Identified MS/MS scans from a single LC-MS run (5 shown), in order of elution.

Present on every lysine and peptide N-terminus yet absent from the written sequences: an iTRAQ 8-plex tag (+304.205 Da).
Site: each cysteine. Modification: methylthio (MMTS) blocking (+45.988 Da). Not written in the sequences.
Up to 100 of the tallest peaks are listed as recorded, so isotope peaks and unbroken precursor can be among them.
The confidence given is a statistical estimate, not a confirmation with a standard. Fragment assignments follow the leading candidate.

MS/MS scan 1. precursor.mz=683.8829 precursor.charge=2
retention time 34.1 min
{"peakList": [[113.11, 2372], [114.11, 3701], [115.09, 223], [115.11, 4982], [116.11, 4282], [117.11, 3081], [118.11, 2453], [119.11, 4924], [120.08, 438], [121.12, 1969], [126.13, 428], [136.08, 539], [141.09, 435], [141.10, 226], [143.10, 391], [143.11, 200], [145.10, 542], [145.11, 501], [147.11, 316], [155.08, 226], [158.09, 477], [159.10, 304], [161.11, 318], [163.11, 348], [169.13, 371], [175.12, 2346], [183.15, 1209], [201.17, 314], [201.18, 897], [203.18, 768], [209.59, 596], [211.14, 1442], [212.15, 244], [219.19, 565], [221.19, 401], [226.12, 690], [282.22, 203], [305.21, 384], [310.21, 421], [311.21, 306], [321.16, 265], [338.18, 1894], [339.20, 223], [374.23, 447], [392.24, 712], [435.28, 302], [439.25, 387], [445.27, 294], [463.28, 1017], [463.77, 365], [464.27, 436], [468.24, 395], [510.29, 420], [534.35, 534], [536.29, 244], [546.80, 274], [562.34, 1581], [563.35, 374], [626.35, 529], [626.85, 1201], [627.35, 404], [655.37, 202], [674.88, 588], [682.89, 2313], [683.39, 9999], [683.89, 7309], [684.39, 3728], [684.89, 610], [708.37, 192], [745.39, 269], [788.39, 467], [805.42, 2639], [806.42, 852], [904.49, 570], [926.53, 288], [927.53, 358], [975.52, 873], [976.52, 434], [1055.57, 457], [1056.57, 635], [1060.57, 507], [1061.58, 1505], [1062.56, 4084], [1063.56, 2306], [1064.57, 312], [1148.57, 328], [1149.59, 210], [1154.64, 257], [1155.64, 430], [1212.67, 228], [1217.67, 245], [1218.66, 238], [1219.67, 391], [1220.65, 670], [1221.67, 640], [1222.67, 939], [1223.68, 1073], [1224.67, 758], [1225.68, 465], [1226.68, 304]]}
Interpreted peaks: 113.11 reporter, 114.11 reporter, 115.11 reporter, 116.11 reporter, 117.11 reporter, 118.11 reporter, 119.11 reporter, 121.12 reporter, 136.08 immonium Y, 158.09 y1-NH3, 175.12 y1, 226.12 int. PGA, 305.21 intact tag, 321.16 y2-NH3, 338.18 y2, 339.20 int. PGAL, 392.24 b1, 435.28 a2, 445.27 b2-H2O, 463.28 b2, 468.24 int. PGALE, 534.35 a3, 562.34 b3, 563.35 b3 isotope, 674.88 precursor-H2O++, 708.37 y6, 788.39 y7-NH3, 805.42 y7, 806.42 y7 isotope, 904.49 y8, 975.52 y9, 976.52 y9 isotope
Likeliest peptide: SAVPGALEYR 0.99
Mods: only the fixed ones

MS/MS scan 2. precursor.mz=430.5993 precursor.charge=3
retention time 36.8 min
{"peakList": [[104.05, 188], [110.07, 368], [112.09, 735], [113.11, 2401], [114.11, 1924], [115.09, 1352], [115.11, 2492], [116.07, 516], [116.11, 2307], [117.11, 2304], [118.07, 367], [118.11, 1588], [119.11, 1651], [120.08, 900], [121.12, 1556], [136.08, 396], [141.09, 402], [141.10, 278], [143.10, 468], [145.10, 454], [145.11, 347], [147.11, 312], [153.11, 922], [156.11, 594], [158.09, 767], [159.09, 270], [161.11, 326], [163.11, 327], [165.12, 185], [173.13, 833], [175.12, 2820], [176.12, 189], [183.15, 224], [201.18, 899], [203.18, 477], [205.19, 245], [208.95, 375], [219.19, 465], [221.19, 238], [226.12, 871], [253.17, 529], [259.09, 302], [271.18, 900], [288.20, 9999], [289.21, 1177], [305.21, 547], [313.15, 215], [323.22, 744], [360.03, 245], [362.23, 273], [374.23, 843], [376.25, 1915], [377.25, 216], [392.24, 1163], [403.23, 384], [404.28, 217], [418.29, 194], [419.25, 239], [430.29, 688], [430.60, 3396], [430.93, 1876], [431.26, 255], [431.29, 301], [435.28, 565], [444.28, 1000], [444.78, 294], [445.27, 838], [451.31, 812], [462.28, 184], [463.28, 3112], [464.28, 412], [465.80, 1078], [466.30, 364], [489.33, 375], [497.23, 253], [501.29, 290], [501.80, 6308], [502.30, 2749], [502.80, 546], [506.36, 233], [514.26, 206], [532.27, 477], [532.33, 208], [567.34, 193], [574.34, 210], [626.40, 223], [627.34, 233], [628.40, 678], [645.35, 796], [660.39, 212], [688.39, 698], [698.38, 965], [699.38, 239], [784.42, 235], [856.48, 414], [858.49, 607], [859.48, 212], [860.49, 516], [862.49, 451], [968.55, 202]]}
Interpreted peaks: 112.09 immonium R-NH3, 113.11 reporter, 114.11 reporter, 115.11 reporter, 116.11 reporter, 117.11 reporter, 118.11 reporter, 119.11 reporter, 121.12 reporter, 158.09 y1-NH3, 175.12 y1, 176.12 y1 isotope, 271.18 y2-NH3, 288.20 y2, 289.21 y2 isotope, 305.21 intact tag, 323.22 b3++, 376.25 b1, 377.25 b1 isotope, 403.23 y3, 430.60 precursor+++, 430.93 precursor+++ isotope, 435.28 b5-H2O++, 444.28 b5++, 444.78 b5++ isotope, 489.33 b2, 501.80 b6++, 502.30 b6++ isotope, 502.80 b6++ 2nd isotope, 514.26 y4-H2O, 532.27 y4, 627.34 y5-H2O, 628.40 b3-NH3, 645.35 y5, 784.42 y6-NH3
Likeliest peptide: ALRLEDLR 0.99
Mods: only the fixed ones

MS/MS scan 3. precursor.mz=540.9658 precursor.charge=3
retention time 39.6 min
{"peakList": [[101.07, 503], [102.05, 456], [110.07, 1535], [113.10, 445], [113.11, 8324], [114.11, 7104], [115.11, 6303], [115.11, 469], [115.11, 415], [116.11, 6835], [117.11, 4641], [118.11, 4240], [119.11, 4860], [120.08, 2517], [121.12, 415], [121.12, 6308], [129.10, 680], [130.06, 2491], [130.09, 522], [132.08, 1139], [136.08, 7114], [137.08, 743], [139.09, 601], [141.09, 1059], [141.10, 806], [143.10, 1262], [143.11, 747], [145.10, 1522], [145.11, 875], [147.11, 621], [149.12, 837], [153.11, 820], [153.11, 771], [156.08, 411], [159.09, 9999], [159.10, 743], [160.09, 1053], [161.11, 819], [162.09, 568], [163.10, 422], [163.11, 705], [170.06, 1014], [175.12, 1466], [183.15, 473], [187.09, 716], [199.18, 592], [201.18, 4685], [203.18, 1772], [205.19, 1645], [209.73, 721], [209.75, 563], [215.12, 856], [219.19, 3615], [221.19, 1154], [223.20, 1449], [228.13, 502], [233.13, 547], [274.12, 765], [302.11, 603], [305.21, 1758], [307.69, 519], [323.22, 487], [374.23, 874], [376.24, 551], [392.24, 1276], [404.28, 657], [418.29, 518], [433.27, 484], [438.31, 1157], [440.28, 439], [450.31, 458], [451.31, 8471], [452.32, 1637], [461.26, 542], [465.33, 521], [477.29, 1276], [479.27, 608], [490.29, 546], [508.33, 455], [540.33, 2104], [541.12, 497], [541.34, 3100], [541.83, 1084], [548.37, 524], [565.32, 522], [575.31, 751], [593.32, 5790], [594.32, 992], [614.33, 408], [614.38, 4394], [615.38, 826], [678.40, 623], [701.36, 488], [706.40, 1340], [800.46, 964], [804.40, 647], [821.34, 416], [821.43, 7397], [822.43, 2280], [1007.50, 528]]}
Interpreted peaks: 113.10 reporter, 113.11 reporter, 114.11 reporter, 115.11 reporter, 115.11 reporter, 115.11 reporter, 116.11 reporter, 117.11 reporter, 118.11 reporter, 119.11 reporter, 121.12 reporter, 121.12 reporter, 136.08 immonium Y, 137.08 immonium Y isotope, 159.09 immonium W, 160.09 immonium W isotope, 228.13 int. NL, 274.12 int. DW-CO, 302.11 int. DW, 305.21 intact tag, 307.69 y2++, 392.24 b1, 451.31 y1, 452.32 y1 isotope, 461.26 b2-H2O, 479.27 b2, 565.32 a3, 575.31 b3-H2O, 593.32 b3, 594.32 b3 isotope, 614.38 y2, 615.38 y2 isotope, 706.40 b4, 800.46 y3, 804.40 b5-NH3, 821.43 b5, 822.43 b5 isotope, 1007.50 b6
Likeliest peptide: SSNLDWYK 0.99
Mods: only the fixed ones; From protein: Elongation factor 1-alpha (LOC123187318, A0A3B6ARY9); Residues: 205-212; Taxon: Triticum aestivum

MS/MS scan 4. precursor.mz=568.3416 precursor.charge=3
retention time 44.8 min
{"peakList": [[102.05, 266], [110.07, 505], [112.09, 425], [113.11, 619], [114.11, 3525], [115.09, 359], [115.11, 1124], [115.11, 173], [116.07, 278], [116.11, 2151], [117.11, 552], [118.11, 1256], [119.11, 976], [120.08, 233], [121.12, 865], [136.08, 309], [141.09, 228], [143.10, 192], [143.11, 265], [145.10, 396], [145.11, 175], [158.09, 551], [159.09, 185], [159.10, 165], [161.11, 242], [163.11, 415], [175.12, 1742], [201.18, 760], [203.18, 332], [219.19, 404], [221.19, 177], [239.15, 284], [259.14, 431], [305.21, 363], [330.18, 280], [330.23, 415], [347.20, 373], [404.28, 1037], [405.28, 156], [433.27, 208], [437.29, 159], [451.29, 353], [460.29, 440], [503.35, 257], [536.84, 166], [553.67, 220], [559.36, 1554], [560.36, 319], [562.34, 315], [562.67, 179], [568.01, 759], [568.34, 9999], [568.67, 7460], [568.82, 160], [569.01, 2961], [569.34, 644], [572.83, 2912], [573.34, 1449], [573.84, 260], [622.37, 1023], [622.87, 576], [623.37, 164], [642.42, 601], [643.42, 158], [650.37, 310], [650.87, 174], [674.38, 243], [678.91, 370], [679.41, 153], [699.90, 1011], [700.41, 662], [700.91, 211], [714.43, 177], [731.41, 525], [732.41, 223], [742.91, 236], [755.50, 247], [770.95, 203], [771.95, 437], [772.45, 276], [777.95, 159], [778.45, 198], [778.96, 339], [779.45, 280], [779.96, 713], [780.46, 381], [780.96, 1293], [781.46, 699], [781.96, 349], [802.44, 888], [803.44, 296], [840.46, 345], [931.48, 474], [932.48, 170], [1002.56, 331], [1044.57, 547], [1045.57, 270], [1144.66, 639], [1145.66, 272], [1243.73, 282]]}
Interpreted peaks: 102.05 immonium E, 112.09 immonium R-NH3, 113.11 reporter, 114.11 reporter, 115.11 reporter, 115.11 reporter, 116.11 reporter, 117.11 reporter, 118.11 reporter, 119.11 reporter, 121.12 reporter, 158.09 y1-NH3, 175.12 y1, 259.14 y2-NH3, 305.21 intact tag, 330.18 y3-NH3, 330.23 b3++, 347.20 y3, 404.28 b1, 405.28 b1 isotope, 460.29 y4, 503.35 b2, 559.36 y5, 560.36 y5 isotope, 562.34 precursor-H2O+++, 562.67 precursor-H2O+++ isotope, 568.34 precursor+++, 568.67 precursor+++ isotope, 569.01 precursor+++ 2nd isotope, 569.34 precursor+++ 3rd isotope, 572.83 b8++, 573.34 b8++ isotope, 573.84 b8++ 2nd isotope, 622.37 b9++, 622.87 b9++ isotope, 623.37 b9++ 2nd isotope, 642.42 b3-NH3, 643.42 b3-NH3 isotope, 650.37 y12++, 650.87 y12++ isotope, 674.38 y6, 678.91 b10++, 679.41 b10++ isotope, 714.43 b11++, 731.41 y7, 732.41 y7 isotope, 755.50 b4-NH3, 802.44 y8, 803.44 y8 isotope, 931.48 y9, 932.48 y9 isotope, 1044.57 y10, 1045.57 y10 isotope, 1144.66 b8, 1145.66 b8 isotope, 1243.73 b9
Likeliest peptide: VVRLEAGDVIATR 0.99
Mods: only the fixed ones; From protein: Cupin type-1 domain-containing protein (LOC123113028, A0A3B6LS14); Residues: 90-102; Taxon: Triticum aestivum

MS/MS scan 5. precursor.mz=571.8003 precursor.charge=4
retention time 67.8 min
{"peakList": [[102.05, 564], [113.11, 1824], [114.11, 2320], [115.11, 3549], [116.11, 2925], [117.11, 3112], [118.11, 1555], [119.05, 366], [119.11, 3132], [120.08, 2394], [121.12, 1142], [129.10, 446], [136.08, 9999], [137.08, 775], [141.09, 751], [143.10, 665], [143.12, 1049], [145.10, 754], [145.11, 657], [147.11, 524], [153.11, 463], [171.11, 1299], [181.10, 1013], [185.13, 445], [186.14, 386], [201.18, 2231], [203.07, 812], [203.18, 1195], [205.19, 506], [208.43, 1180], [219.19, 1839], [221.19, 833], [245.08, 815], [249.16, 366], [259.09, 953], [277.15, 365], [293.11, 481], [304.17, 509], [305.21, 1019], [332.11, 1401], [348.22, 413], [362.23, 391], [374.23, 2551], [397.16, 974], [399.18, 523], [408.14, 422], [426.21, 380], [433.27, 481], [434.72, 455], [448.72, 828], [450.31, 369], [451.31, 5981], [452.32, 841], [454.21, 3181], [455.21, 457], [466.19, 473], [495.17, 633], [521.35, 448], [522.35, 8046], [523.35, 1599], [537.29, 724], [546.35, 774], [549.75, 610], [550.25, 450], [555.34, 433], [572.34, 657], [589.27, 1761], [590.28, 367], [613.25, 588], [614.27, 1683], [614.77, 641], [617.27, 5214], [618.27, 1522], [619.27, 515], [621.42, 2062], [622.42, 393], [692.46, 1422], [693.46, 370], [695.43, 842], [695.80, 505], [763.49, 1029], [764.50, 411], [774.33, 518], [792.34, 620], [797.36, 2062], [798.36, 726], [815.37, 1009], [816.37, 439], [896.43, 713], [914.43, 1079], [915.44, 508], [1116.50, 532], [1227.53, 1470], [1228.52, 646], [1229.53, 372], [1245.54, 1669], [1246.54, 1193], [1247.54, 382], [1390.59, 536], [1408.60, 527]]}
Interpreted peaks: 102.05 immonium E, 113.11 reporter, 114.11 reporter, 115.11 reporter, 116.11 reporter, 117.11 reporter, 118.11 reporter, 119.11 reporter, 121.12 reporter, 136.08 immonium Y, 137.08 immonium Y isotope, 143.12 int. AV-CO, 171.11 int. AV, 185.13 int. LA, 203.07 int. SD, 245.08 int. DE, 249.16 int. YL-CO, 277.15 int. YL, 293.11 int. EY, 305.21 intact tag, 332.11 int. SDE, 408.14 int. DEY, 426.21 a1, 451.31 y1, 452.32 y1 isotope, 454.21 b1, 455.21 b1 isotope, 495.17 int. SDEY, 522.35 y2, 523.35 y2 isotope, 589.27 a2, 590.28 a2 isotope, 617.27 b2, 618.27 b2 isotope, 621.42 y3, 622.42 y3 isotope, 692.46 y4, 693.46 y4 isotope, 763.49 y5, 764.50 y5 isotope, 797.36 b4-H2O, 798.36 b4-H2O isotope, 815.37 b4, 816.37 b4 isotope, 896.43 b5-H2O, 914.43 b5, 915.44 b5 isotope, 1116.50 b7, 1227.53 b8-H2O, 1228.52 b8-H2O isotope, 1229.53 b8-H2O 2nd isotope, 1245.54 b8, 1246.54 b8 isotope, 1247.54 b8 2nd isotope, 1390.59 b9-H2O, 1408.60 b9
Likeliest peptide: CYPTVSDEYLAAVAK 0.99
Mods: only the fixed ones

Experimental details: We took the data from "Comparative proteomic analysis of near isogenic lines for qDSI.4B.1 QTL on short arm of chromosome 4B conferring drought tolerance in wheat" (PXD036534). Source organism: Triticum aestivum. The protease here was trypsin. MS/MS acquired on Q Exactive HF.